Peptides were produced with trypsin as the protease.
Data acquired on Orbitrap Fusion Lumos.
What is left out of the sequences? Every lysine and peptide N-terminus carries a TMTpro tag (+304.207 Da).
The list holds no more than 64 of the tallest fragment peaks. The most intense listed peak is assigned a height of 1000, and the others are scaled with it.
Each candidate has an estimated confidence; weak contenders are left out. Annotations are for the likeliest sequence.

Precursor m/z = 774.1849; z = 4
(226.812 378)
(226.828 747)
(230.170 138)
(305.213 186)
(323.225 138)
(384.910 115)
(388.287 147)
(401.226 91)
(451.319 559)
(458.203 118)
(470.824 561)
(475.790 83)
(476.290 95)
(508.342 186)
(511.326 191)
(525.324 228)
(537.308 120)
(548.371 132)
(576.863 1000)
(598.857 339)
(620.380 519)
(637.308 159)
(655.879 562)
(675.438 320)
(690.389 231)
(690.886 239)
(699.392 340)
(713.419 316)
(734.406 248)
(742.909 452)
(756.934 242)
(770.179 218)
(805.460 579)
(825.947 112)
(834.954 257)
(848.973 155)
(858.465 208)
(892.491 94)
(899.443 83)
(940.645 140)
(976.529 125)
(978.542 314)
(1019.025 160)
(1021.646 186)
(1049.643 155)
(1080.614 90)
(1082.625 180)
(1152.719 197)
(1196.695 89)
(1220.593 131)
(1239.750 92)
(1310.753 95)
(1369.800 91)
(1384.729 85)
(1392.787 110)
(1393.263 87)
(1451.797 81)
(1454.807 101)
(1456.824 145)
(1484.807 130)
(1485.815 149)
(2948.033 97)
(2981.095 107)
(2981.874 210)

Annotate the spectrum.
* 451.319 = y1+
* 940.645 = y3+
* 470.824 = y3++
* 1152.719 = y5+
* 576.863 = y5++
* 384.910 = y5+++
* 1239.750 = y6+
* 620.380 = y6++
* 713.419 = y7++
* 756.934 = y8++
* 805.460 = y9++
* 537.308 = y9+++
* 848.973 = y10++
* 892.491 = y11++
* 734.406 = y15+++
* 675.438 = b3+
* 475.790 = b6++
* 1049.643 = b7+
* 525.324 = b7++
* 1196.695 = b8+
* 598.857 = b8++
* 1310.753 = b9+
* 655.879 = b9++
* 699.392 = b10++
* 1484.807 = b11+
* 742.909 = b11++
* 834.954 = b13++
* 690.389 = b10-H2O++
* 690.886 = b10-NH3++
* 825.947 = b13-H2O++
* 1021.646 = a7+
* 1456.824 = a11+
* 458.203 = SPSW internal
* 305.213 = whole tag
* 476.290 = b6++ M+1
* 1485.815 = b11+ M+1

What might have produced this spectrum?
RITFAGVFNSSPSWSPDGKK [very strong, 99%]

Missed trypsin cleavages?
missed=2; after R1 and K19.

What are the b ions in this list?
b3, b6, b7, b8, b9, b10, b11 and b13.